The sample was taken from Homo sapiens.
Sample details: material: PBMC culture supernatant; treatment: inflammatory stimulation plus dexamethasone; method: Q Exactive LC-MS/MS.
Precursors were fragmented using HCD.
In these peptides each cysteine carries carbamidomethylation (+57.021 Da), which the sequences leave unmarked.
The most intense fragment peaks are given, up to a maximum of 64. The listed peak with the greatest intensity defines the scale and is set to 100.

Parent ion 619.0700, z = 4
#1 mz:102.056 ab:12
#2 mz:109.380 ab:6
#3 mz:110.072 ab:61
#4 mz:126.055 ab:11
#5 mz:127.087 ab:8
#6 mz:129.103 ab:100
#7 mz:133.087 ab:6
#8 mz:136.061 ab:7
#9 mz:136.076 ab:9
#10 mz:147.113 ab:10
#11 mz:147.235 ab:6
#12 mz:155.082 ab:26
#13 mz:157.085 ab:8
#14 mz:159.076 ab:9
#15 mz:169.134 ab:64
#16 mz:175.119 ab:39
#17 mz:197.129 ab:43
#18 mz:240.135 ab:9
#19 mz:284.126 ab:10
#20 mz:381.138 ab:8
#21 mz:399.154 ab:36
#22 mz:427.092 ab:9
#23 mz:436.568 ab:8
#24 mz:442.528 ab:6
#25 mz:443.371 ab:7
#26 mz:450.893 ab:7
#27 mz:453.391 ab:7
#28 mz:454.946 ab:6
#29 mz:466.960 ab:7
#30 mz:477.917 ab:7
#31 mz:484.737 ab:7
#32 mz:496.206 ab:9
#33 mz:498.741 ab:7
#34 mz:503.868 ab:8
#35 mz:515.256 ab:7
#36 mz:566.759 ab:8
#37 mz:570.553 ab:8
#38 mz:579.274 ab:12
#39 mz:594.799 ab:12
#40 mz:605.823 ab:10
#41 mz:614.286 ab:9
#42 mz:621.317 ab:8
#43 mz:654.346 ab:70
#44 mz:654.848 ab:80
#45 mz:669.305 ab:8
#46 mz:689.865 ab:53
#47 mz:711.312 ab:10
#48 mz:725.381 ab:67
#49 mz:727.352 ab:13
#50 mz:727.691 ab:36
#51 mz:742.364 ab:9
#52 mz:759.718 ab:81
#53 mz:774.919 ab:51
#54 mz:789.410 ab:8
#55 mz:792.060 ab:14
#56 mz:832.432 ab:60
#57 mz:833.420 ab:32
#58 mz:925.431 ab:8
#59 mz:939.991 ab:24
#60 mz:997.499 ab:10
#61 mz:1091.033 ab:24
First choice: VPPGEDSKDVAAPHRQPLTSSER
Confidence: 90%
Modifications: none
Matched intensity: 67%
Bonds covered: 14 of 22
Protein's organism: Homo sapiens
Neutral mass: 2472.251 Da
Residues whose order the peaks leave open: G4-E5, S7-K8, H14-Q16, P17-L18, T19-E22
Peak labels:
102.056 immonium E
110.072 immonium H
127.087 int(PG-CO)
155.082 int(PG)
169.134 a2
175.119 y1
197.129 b2
240.135 int(AAP)
284.126 int(PGE)
399.154 int(PGED)
436.568 y11 3+
496.206 int(PPGED)
579.274 y5
605.823 y10 2+
654.346 y11 2+
654.848 y11 2+ isotope
689.865 y12 2+
725.381 y13 2+
727.352 y20 3+
759.718 y21 3+
774.919 y14 2+
789.410 y7
792.060 y22 3+
832.432 y15 2+
925.431 b9
939.991 y17 2+
997.499 y18 2+